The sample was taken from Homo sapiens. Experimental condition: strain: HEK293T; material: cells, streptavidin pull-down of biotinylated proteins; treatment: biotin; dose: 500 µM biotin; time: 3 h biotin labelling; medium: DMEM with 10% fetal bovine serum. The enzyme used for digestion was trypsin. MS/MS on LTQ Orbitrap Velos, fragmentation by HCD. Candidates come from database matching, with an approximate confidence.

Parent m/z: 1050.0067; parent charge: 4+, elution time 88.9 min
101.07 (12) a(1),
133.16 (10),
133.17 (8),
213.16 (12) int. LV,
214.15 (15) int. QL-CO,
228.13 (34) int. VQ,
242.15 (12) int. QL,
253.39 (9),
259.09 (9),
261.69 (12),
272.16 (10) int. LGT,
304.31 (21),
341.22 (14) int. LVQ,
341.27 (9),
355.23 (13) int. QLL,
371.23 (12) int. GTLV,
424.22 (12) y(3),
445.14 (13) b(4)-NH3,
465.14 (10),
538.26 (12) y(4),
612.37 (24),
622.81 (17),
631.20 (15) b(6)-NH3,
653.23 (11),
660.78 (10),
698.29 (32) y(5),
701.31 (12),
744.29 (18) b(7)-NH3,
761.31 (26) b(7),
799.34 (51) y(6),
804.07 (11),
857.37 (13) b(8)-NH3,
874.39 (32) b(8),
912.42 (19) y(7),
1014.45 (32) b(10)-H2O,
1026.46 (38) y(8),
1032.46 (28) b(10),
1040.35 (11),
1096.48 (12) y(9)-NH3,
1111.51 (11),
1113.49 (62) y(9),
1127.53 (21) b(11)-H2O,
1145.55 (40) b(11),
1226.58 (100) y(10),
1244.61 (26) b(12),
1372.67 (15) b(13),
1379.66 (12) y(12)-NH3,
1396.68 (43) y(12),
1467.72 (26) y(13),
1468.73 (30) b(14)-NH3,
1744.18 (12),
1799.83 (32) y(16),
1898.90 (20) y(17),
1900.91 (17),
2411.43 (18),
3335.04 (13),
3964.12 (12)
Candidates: {"QEGM(ox)EGLLGTLVQLLGSDDINVVTC(cam)AAGILSNLTC(cam)NNYK": 0.90}
Modified residues: oxidation on M4, carbamidomethylation on C25 and carbamidomethylation on C35
Elemental formula: C177H294N48O63S3
Calculated mass: 4196.0439 Da
Intensity explained: 77%
Taxon: Homo sapiens
Observed mass: 4195.998 Da
Order not fixed by the main ion series: Q1-L7, G9-T10, L14-V22, T24-A26, G28-I29, N37-K39